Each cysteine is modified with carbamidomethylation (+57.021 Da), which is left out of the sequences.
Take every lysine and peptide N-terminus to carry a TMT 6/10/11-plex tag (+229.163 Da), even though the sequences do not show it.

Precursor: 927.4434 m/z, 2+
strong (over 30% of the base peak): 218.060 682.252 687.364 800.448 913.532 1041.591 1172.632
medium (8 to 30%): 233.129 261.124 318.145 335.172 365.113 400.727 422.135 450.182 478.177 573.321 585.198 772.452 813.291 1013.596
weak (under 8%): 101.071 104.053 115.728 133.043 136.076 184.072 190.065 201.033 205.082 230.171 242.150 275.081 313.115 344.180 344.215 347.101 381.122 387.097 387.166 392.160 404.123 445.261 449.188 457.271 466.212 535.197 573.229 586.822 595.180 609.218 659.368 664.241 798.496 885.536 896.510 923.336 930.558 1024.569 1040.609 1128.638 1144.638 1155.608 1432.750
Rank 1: NTQNLIQMPYGCGE (85%) or NTQNLLQMPYGCGE (10%)
Molecular formula: C75[13C]4H125N20[15N]O26S2; Calculated monoisotopic mass: 1852.8651 Da; Explained intensity: 86%; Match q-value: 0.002; Termini: one end was not made by the enzyme
Ions assigned (first sequence): 682.25: y6 | 1041.59: b7 | 800.45: b5 | 913.53: b6 | 1172.63: b8 | 218.06: internal-GC | 687.36: b4 | 233.13: internal-PY-CO | 365.11: y3 | 318.15: internal-PYG | 813.29: y7 | 478.18: internal-PYGC | 422.14: y4 | 261.12: internal-PY | 772.45: a5 | 573.32: b3 | 1013.60: a7 | 585.20: y5 | 1024.57: b7-NH3 | 1144.64: a8 | 205.08: y2 | 885.54: a6 | 133.04: imm(C(cam)) | 275.08: internal-GCG | 381.12: internal-YGC | 664.24: y6-H2O | 404.12: y4-H2O | 445.26: b2 | 190.07: internal-GC-CO | 101.07: imm(Q) | 136.08: imm(Y) | 230.17: tag ion | 1155.61: b8-NH3 | 242.15: internal-IQ | 344.22: b1 | 104.05: imm(M) | 535.20: internal-PYGCG | 923.34: y8-H2O | 347.10: y3-H2O | 896.51: b6-NH3 | 1432.75: b10 | 449.19: internal-MPYG | 659.37: a4

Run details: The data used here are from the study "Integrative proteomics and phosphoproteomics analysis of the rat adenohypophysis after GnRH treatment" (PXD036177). Taxonomy: Rattus norvegicus. Proteins were digested with trypsin. How were the spectra acquired? On Q Exactive HF, using HCD.